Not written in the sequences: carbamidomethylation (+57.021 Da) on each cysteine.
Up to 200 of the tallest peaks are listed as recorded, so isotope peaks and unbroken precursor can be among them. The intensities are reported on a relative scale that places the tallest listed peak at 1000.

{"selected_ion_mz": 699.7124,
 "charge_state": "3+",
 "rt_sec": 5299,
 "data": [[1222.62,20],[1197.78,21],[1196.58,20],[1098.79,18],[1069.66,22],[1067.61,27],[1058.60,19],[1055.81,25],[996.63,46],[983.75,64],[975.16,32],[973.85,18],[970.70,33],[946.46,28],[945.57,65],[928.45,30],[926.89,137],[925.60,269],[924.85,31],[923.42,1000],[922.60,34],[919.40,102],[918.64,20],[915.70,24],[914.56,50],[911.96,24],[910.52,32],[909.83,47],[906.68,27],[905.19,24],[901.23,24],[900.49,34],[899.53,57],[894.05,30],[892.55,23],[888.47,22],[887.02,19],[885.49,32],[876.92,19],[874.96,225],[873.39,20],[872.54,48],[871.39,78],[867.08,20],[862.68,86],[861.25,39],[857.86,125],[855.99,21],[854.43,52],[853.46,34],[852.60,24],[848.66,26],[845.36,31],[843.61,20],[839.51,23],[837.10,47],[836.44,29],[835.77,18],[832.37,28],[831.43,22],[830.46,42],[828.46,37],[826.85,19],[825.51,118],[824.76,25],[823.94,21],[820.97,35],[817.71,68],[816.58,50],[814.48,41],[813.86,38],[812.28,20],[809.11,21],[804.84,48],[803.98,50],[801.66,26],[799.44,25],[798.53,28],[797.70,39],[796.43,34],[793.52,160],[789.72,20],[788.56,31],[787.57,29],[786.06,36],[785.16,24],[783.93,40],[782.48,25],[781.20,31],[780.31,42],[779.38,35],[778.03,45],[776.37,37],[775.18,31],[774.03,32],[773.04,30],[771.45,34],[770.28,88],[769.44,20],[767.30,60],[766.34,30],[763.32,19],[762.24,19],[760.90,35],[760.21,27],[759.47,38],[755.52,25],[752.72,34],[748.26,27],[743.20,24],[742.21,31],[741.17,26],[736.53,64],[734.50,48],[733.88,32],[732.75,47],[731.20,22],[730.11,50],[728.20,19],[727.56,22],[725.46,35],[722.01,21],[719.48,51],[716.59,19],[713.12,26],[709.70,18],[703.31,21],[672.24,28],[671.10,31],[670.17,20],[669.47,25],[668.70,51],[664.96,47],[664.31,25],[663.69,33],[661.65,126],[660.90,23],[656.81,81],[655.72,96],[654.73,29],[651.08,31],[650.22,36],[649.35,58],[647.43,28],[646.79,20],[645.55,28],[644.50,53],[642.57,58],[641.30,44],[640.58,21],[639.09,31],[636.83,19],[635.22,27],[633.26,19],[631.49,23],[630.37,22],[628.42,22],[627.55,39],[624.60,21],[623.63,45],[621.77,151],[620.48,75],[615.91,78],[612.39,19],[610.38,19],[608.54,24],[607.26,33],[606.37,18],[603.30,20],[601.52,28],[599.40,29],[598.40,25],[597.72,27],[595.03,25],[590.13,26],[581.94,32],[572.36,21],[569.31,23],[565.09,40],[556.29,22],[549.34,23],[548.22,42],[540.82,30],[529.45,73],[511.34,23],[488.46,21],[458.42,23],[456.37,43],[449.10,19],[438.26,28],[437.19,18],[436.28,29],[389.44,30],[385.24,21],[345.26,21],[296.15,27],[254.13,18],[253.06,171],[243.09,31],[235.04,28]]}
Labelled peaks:
- y_16^2, 923.42
- y_15^2, 874.96
- b_2, 253.06
- y_17^3 or b_6, 661.65
- b_16^2, 919.40
- b_15^2, 862.68
- y_8, 945.57
- y_8 M+1, 946.46
- y_5, 631.49
Candidates:
1. DHPVVISKYIENAKEIEL	very high
Molecular formula: C95H153N23O30
Precursor mass error: -0.0 ppm
Share of listed intensity explained: 21%
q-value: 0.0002
Protein match: Multifunctional protein ura1 (ura1, Q09794)
Protein positions: 1201-1218
Taxon: Schizosaccharomyces pombe
Observed mass: 2096.115 Da

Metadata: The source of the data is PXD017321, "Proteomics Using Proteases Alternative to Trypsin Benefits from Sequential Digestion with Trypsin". Sample: Schizosaccharomyces pombe OY26. The sample: strain: oy26; material: whole cell lysate; extract: in-gel digest with AspN. The peptides result from digestion with Asp-N. Fragmentation: CID; instrument: LTQ Orbitrap Elite. MS2 resolution: low (0.5 m/z tolerance).